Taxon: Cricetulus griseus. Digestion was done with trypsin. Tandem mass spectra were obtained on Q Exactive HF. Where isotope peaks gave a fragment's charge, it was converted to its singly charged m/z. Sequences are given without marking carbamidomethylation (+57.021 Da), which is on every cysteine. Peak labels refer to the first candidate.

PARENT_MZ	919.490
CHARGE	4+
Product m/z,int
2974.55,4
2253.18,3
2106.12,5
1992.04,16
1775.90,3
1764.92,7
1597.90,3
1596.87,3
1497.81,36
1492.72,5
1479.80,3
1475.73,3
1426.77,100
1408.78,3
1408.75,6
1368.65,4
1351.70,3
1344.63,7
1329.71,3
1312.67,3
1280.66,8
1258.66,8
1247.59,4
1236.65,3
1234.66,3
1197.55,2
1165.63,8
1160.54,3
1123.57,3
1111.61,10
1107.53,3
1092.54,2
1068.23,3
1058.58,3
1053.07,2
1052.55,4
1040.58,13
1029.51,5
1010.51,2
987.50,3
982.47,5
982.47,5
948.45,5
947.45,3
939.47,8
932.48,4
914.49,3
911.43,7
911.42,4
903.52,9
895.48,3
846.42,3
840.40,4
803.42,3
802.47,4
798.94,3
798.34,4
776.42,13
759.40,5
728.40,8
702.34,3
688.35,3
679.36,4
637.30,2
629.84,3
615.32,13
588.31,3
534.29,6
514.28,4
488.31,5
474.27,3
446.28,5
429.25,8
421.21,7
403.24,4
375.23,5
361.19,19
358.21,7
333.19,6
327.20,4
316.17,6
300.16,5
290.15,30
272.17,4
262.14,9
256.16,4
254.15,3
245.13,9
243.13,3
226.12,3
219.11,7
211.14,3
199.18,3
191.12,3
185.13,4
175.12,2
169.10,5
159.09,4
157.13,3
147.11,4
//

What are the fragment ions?
147.11: y1 | 262.14: y2 | 375.23: y3 | 488.31: y4 | 802.47: y7 | 903.52: y8 | 1040.58: y9 | 1111.61: y10 | 1258.66: y11 | 629.84: y11^2+ | 1329.71: y12 | 1426.77: y13 | 1497.81: y14 | 1596.87: y15 | 798.94: y15^2+ | 1234.66: y23^2+ | 2974.55: y29 | 290.15: b3 | 361.19: b4 | 474.27: b5 | 588.31: b7 | 987.50: b31^3+ | 1764.92: b36^2+ | 1312.67: y12-17 | 1408.75: y13-18 | 1479.80: y14-18 | 939.47: b20-17^2+ | 333.19: a4 | 157.13: internal AL-28 | 169.10: internal AP | 185.13: internal AL | 191.12: internal AF-28 | 219.11: internal AF | 243.13: internal EL | 316.17: internal PAF | 403.24: internal AFAL

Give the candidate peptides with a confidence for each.
- AAFALGGLGSGFASTKEELSALVAPAFAHTSQVLIDK | 0.98